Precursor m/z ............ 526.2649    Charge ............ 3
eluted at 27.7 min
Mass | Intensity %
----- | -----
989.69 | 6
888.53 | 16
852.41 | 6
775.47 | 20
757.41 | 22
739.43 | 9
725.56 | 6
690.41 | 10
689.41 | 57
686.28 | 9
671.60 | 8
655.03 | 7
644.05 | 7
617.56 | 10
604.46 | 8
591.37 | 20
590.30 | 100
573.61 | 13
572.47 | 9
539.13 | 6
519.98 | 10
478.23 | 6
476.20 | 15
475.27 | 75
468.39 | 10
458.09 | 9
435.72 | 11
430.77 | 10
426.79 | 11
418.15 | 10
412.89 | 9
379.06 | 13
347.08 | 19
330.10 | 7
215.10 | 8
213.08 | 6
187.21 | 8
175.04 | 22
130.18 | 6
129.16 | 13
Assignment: IDKESTTIVDGAGDR
Reliability: 99%
Mods: none
Calculated monoisotopic mass: 1575.7740 Da
Cleavages seen: 7 of 14
Order not fixed by the main ion series: I1-T7, G13-D14
Annotation: {"y1": 175.04, "y3-17": 330.10, "y3": 347.08, "y4": 418.15, "b8-18^2": 435.72, "b4-18": 468.39, "y5": 475.27, "y5 M+1": 476.20, "y6": 590.30, "y6 M+1": 591.37, "y7": 689.41, "y7 M+1": 690.41, "b7-18": 757.41, "b7": 775.47, "b8": 888.53}

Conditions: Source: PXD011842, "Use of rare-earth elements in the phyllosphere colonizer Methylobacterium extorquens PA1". The biological source of the sample is Methylorubrum extorquens PA1. Conditions of this sample: strain: PA1; material: bacterial cells. For digestion, trypsin was used. Recorded with HCD fragmentation (instrument: Orbitrap Fusion). MS2 resolution: low (0.5 m/z tolerance).